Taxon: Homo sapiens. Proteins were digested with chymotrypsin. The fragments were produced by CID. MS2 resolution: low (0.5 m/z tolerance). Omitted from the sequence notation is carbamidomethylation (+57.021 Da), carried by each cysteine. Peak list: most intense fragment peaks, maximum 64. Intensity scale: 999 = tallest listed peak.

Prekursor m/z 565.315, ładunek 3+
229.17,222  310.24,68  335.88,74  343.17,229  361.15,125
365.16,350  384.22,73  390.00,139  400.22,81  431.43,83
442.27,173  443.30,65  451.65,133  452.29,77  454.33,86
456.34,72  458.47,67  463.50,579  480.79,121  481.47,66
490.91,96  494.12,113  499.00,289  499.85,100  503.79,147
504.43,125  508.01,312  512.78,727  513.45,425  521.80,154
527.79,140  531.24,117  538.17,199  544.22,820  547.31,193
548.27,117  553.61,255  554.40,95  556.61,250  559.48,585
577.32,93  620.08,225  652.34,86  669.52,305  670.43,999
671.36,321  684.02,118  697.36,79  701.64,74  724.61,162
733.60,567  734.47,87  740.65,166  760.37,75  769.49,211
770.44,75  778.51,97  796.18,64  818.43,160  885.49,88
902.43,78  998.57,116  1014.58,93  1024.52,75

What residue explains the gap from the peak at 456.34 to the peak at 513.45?
Gap 57.11: glycine (G), residue mass 57.02.

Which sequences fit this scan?
LTIKGAGHM(ox)VPTDKPL
Probability: 0.99

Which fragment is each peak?
y2 (229.17), y6 (670.43), y6++ (335.88), y7 (769.49), y12++ (620.08), y13++ (684.02), y14++ (740.65), y14+++ (494.12), b4 (456.34), b5 (513.45), b8 (778.51), b8++ (390.00), b9++ (463.50), b10 (1024.52), b10++ (512.78), b13++ (669.52), b14++ (733.60), y6-H2O (652.34), b3-H2O (310.24), b10-H2O++ (503.79), b14-H2O++ (724.61), y4-H2O or b9-H2O++ (454.33), precursor-H2O+++ (559.48), y6 iso1 (671.36), y7 iso1 (770.44)

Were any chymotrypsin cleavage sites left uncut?
Cleavage did not occur after L1; the total is 1.

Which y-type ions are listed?
y2, y6, y7, y12, y13 and y14.

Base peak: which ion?
The signal at m/z 670.43 corresponds to y6, namely the last 6 residues (PTDKPL), charge 1+.

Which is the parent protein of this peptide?
Lysosomal protective protein (CTSA, P10619), residues 450 to 465.